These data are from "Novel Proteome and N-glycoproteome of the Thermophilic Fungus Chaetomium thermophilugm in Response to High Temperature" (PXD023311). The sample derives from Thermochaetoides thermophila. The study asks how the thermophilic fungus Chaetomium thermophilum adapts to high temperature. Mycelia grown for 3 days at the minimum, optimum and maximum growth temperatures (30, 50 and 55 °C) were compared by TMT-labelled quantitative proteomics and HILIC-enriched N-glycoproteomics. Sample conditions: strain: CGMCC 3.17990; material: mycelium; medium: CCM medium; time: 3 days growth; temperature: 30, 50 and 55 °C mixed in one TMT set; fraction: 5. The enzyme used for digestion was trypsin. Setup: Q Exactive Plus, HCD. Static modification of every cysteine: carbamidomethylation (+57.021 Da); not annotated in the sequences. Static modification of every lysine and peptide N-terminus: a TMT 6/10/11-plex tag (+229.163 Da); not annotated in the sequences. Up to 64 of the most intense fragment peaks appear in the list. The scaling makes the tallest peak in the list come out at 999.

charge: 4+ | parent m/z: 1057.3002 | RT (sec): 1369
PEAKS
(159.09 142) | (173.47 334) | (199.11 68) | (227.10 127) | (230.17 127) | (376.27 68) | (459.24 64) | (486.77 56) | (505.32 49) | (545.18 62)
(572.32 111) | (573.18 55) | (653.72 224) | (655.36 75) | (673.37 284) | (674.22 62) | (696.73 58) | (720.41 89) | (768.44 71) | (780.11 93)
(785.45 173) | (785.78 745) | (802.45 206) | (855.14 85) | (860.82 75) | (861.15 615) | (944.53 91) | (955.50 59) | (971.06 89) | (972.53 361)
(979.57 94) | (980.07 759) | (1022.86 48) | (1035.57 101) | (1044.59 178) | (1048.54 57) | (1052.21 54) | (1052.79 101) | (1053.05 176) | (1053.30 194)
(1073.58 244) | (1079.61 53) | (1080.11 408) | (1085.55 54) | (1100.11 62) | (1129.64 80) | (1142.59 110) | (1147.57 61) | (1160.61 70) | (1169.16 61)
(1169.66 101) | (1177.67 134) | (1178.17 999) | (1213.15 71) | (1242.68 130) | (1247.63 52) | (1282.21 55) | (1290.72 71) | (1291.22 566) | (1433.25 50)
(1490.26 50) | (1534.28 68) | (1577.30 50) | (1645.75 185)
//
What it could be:
- DNLTLWTSSDN[-17.0265]GEPEPVAEPSKEEKPAEEK, probability 70%
Observed mass: 4225.172 Da
Interpreted peaks: y1 at 376.27; y2 at 505.32; y5 at 802.45; y11(2+) at 980.07; y11(3+) at 653.72; y12(2+) at 1044.59; y12(3+) at 696.73; y13(2+) at 1080.11; y13(3+) at 720.41; y14(2+) at 1129.64; y15(2+) at 1178.17; y15(3+) at 785.78; y16(2+) at 1242.68; y17(2+) at 1291.22; y17(3+) at 861.15; y20(3+) at 955.50; y21(2+) at 1490.26; y22(3+) at 1022.86; y23(2+) at 1577.30; y24(3+) at 1085.55; y25(3+) at 1147.57; b2 at 459.24; b3 at 572.32; b4 at 673.37; b6 at 972.53; b7 at 1073.58; b8 at 1160.61; b13 at 1645.75; y11-H2O(2+) at 971.06; y15-H2O(2+) at 1169.16; y15-NH3(2+) at 1169.66; y17-H2O(2+) at 1282.21; b4-H2O at 655.36; b5-H2O at 768.44; parent-H2O(4+) at 1052.79; parent-NH3(4+) at 1053.05; int(EP-CO) at 199.11; int(EP) at 227.10; immonium W at 159.09; intact tag at 230.17; parent-NH3(4+) M+1 at 1053.30